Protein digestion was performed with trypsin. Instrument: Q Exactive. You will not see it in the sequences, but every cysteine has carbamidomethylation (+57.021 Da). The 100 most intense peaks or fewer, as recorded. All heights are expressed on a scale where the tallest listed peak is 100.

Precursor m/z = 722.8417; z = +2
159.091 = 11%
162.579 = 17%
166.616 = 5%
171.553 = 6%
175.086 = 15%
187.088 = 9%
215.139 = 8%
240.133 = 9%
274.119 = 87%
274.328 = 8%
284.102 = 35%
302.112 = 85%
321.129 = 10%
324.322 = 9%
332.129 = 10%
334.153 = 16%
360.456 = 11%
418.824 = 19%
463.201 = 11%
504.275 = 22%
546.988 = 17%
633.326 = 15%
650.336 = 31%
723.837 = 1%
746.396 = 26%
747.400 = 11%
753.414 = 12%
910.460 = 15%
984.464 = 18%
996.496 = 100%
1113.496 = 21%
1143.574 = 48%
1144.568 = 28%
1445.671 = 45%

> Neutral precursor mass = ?
1443.669 Da [(m/z − 1.00728) × 2].

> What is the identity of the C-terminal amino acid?
Lysine, written K.

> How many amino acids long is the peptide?
The peptide is 11 residues long.

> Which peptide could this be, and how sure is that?
* DWFSYLEKNDK, confident, 99%

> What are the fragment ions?
504.275 y4 | 633.326 y5 | 746.396 y6 | 996.496 y8 | 1143.574 y9 | 302.112 b2 | 284.102 b2-H2O | 274.119 a2 | 334.153 WF internal | 159.091 imm(W) | 747.400 y6 M+1 | 1144.568 y9 M+1

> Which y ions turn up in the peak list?
y4, y5, y6, y8 and y9.

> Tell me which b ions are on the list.
b2.